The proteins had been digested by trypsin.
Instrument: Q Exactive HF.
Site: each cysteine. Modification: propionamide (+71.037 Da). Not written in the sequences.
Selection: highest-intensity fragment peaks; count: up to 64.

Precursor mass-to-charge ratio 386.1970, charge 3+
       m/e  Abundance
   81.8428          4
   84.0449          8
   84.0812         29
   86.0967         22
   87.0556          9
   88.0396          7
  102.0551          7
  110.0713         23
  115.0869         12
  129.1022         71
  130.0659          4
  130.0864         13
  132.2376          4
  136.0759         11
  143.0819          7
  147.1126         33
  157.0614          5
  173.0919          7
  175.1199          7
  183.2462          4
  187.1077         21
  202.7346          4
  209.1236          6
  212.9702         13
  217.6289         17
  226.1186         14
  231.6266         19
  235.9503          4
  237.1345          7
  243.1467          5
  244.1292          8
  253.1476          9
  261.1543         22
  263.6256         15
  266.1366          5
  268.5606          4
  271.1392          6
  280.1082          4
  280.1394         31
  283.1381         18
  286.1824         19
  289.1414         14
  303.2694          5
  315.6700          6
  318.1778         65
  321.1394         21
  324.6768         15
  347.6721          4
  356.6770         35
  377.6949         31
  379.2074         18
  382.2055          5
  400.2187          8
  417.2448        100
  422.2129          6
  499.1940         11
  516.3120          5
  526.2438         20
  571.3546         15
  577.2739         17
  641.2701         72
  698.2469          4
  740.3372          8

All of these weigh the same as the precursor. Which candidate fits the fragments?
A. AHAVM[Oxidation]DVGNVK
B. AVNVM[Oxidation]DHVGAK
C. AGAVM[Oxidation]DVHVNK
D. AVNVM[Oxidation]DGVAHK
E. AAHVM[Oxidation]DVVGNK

E fits best. Compare the matched b and y ions: 11 for A, 1 for B, 2 for C, 1 for D and 14 for E.

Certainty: 0.99
What each peak is:
84.0812 Imm-K-NH3
87.0556 Imm-N
88.0396 Imm-D
110.0713 Imm-H
115.0869 a2
129.1022 y1-H2O
130.0864 y1-NH3
143.0819 b2
147.1126 y1
209.1236 y4++
237.1345 internal HV
243.1467 y2-H2O
244.1292 y2-NH3
261.1543 y2
263.6256 b5++
271.1392 internal VGN
280.1394 b3
318.1778 y3
321.1394 b6++
379.2074 b4
400.2187 y4-NH3
417.2448 y4
499.1940 internal HVM[Oxidation]D
516.3120 y5
526.2438 b5
577.2739 b6-CH4SO
641.2701 b6
740.3372 b7